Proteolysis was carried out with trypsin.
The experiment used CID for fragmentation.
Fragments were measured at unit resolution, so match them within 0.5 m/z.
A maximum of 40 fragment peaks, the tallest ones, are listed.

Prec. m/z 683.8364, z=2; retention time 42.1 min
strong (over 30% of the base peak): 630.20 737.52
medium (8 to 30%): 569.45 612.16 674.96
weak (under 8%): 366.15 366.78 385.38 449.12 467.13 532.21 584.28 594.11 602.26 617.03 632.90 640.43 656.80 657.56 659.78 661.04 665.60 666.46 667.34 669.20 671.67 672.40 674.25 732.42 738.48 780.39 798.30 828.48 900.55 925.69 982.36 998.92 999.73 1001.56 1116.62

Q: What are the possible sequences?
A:
1. SYDTYPAPSPLR [0.99]

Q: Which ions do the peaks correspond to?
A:
mz,ion
385.38,y3
569.45,y5
737.52,y7
900.55,y8
1001.56,y9
1116.62,y10
467.13,b4
630.20,b5
798.30,b7
982.36,b9
612.16,b5-H2O
780.39,b7-H2O
602.26,a5
674.96,prec-H2O^2
738.48,y7 13C